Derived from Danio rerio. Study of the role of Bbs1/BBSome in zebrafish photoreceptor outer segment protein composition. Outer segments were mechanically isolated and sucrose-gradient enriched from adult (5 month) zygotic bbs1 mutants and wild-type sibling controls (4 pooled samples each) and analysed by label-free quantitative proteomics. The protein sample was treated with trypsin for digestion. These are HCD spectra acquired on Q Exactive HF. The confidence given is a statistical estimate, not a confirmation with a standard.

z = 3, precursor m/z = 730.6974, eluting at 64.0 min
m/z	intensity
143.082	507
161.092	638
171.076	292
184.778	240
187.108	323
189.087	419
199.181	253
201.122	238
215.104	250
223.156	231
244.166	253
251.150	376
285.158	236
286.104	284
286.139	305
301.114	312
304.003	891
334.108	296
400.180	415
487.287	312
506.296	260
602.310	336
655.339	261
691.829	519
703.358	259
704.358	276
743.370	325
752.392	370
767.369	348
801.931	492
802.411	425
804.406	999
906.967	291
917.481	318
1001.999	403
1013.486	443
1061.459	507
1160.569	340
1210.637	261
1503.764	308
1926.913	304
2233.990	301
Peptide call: STDGQVVTELNEITTN[+0.9840]DKPK
Conf.: 90%
PTMs: deamidation on N16
Elemental formula: C91H152N24O38
Calculated mass: 2189.0699 Da
Intensity explained: 48%
Bond coverage: 9 of 19
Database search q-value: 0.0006
From protein: Transporter (slc6a1a, F1QUY7)
Location: 8-27
Protein's organism: Danio rerio
Labelled peaks:
161.092: a2
171.076: b2-H2O
189.087: b2
201.122: internal-VT
244.166: y2
285.158: internal-GQV
286.104: b3-H2O
301.114: internal-DGQ
400.180: internal-DGQV
487.287: y4
602.310: y5
703.358: y6
743.370: y13-H2O²⁺
752.392: y13²⁺
804.406: y7
906.967: y16-NH3²⁺
917.481: y8
1013.486: b10-NH3
1160.569: y10
1503.764: y13